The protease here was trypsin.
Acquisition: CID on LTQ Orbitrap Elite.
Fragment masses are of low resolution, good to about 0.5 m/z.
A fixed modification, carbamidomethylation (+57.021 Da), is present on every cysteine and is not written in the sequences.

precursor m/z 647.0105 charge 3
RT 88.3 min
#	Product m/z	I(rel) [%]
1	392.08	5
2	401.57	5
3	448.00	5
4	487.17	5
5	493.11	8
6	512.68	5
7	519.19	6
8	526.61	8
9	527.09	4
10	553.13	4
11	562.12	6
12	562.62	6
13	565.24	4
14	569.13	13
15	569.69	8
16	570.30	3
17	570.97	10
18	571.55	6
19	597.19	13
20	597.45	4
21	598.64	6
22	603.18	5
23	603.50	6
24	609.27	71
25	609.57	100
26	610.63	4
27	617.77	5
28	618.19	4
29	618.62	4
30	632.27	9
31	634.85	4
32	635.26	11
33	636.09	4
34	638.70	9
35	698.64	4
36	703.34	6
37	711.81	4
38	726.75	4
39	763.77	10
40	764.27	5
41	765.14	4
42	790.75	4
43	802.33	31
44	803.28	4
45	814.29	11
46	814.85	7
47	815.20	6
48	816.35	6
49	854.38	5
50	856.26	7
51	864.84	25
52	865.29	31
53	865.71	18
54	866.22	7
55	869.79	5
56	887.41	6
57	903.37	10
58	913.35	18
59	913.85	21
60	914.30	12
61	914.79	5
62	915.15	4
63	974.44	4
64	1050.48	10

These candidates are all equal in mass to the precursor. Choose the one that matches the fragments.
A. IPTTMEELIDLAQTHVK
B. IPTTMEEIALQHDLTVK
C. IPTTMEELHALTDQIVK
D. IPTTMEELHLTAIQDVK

(C)
Matching b and y ions: 9 for A, 9 for B, 18 for C and 11 for D.

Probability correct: 0.99
Matched peaks: y6 = 703.34 | y10²⁺ = 569.13 | y13²⁺ = 763.77 | y14²⁺ = 814.29 | y15²⁺ = 865.29 | y16²⁺ = 913.85 | y16³⁺ = 609.57 | b7 = 802.33 | b7 isotope = 803.28